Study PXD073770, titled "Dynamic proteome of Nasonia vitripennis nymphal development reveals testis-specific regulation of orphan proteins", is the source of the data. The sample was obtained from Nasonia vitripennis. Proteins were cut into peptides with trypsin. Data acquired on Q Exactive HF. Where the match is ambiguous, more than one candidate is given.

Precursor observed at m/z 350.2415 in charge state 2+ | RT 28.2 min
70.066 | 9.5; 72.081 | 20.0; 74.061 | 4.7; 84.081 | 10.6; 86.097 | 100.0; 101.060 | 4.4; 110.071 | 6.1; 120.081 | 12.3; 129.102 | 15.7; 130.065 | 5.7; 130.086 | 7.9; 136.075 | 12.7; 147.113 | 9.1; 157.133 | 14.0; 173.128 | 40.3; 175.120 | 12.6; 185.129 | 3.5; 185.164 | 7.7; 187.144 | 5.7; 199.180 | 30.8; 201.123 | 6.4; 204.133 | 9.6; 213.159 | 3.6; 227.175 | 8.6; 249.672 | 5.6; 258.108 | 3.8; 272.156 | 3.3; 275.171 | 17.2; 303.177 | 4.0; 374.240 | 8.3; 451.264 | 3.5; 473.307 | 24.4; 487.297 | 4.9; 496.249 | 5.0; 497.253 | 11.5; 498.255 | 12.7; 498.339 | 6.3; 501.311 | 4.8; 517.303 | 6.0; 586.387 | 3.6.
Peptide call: IIVVAGK
Probability correct: 99%
Modifications: none | Mass error: -0.9 ppm | Share of listed intensity explained: 57% | Backbone bonds with an ion: 6 of 6 | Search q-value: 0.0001
Annotation: V immonium = 72.081; K-17 immonium = 84.081; L/I immonium = 86.097; y1-18 = 129.102; y1-17 = 130.086; y1 = 147.113; int IV-28 = 185.164; a2 = 199.180; y2 = 204.133; int IV = 213.159; b2 = 227.175; y3 = 275.171; y4 = 374.240; y5 = 473.307; y6 = 586.387